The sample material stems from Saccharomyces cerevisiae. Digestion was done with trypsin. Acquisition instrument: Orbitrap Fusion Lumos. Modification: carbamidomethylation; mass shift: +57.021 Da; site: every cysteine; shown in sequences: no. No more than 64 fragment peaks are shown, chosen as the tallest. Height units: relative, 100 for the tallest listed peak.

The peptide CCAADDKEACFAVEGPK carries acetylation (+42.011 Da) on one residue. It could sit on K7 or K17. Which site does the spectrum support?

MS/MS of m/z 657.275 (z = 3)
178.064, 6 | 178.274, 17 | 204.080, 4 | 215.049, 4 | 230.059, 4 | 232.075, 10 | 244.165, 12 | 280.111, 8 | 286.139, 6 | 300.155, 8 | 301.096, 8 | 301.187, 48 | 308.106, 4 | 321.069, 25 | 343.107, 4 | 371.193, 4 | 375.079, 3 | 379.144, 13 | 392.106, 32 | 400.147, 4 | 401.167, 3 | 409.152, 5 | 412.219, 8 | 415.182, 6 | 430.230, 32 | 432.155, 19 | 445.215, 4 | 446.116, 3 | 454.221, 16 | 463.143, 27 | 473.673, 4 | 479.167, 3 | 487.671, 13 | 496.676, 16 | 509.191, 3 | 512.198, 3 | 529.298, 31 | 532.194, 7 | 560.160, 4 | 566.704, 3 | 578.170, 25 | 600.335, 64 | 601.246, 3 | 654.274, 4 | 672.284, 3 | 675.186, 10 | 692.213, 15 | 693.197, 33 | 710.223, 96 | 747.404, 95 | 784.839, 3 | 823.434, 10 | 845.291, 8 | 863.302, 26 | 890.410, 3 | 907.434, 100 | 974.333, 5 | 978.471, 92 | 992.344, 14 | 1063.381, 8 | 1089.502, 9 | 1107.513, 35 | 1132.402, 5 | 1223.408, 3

K7 is the modified position, so the peptide reads CCAADDK[Acetyl]EACFAVEGPK. For y7 at 747.404, y8 at 907.434 and y9 at 978.471, K7 gives a match and placement on K17 gives none.

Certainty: fairly confident, 90%
Interpreted peaks:
244.17,y2
301.19,y3
430.23,y4
529.30,y5
600.34,y6
747.40,y7
907.43,y8
454.22,y8++
978.47,y9
1107.51,y10
321.07,b2
392.11,b3
463.14,b4
578.17,b5
693.20,b6
863.30,b7
432.16,b7++
992.34,b8
496.68,b8++
1063.38,b9
532.19,b9++
1223.41,b10
412.22,y4-H2O
890.41,y8-NH3
445.22,y8-H2O++
1089.50,y10-H2O
560.16,b5-H2O
675.19,b6-H2O
845.29,b7-H2O
974.33,b8-H2O
487.67,b8-H2O++
204.08,internal-CA-CO
232.08,internal-CA
280.11,internal-CF-CO
286.14,internal-DK[Acetyl]
300.16,internal-K[Acetyl]E
308.11,internal-CF
371.19,internal-K[Acetyl]EA
379.14,internal-ACF
401.17,internal-DDK[Acetyl]
415.18,internal-DK[Acetyl]E